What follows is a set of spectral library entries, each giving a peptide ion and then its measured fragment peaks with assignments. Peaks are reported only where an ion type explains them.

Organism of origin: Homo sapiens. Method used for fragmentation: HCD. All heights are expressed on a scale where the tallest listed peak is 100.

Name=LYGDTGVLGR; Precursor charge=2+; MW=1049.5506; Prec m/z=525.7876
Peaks
136.077 | 66 Y immonium
175.120 | 10 y1
232.143 | 4 y2
249.162 | 61 a2
258.147 | 2 internal TGV
277.157 | 10 b2
345.229 | 3 y3
501.317 | 12 y5
602.367 | 34 y6
717.395 | 6 y7
756.408 | 3 y8-H2O
774.416 | 100 y8
END
P(correct): 0.99

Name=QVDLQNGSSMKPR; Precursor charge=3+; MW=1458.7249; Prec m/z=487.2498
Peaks
175.120 | 42 y1
200.141 | 46 a2
201.125 | 62 internal DL-CO
210.125 | 13 b2-H2O
211.109 | 16 b2-NH3
228.136 | 9 b2
229.118 | 12 internal DL
242.151 | 8 internal LQ
272.173 | 100 y2
325.154 | 12 b3-H2O
326.137 | 13 b3-NH3
381.704 | 33 y7^2+
400.267 | 18 y3
438.235 | 15 b4-H2O
438.723 | 50 y8^2+
481.249 | 70 precursor-H2O^3+
493.750 | 60 y9-H2O^2+
494.242 | 88 y9-NH3^2+
502.751 | 21 y9^2+
531.311 | 38 y4
550.786 | 14 y10-NH3^2+
559.298 | 45 y10^2+
566.299 | 23 b5-H2O
616.808 | 60 y11^2+
618.339 | 63 y5
705.375 | 22 y6
762.397 | 37 y7
859.423 | 19 y8-NH3
876.445 | 58 y8
END
P(correct): 0.99

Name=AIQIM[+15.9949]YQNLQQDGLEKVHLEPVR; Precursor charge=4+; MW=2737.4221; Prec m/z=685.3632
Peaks
110.071 | 47 H immonium
136.075 | 80 Y immonium
157.133 | 100 a2
169.133 | 6 internal PV-CO
171.112 | 8 internal GL
175.118 | 40 y1
185.128 | 42 b2
186.122 | 7 y3^2+
197.128 | 17 internal PV
200.139 | 12 internal NL-CO
214.154 | 13 internal IQ-CO
228.133 | 12 internal NL
242.149 | 16 internal IQ
251.148 | 7 internal HL
261.125 | 8 internal IM[+15.9949]
292.127 | 16 internal YQ
313.186 | 50 b3
371.240 | 40 y3
489.296 | 7 y8^2+
500.278 | 18 y4
553.816 | 7 y9^2+
573.304 | 14 b5
610.359 | 14 y10^2+
613.365 | 22 y5
638.872 | 36 y11^2+
696.382 | 19 y12^2+
750.427 | 44 y6
751.413 | 31 y13-H2O^2+
751.904 | 42 y13-NH3^2+
760.417 | 31 y13^2+
815.433 | 17 y14-H2O^2+
815.929 | 30 y14-NH3^2+
816.428 | 33 y14-NH3^2+ iso1
824.437 | 22 y14^2+
849.490 | 19 y7
880.976 | 7 y15^2+
938.003 | 21 y16^2+
993.519 | 15 y17-NH3^2+
1083.562 | 14 y18^2+
1084.061 | 21 y18^2+ iso1
END
P(correct): 0.99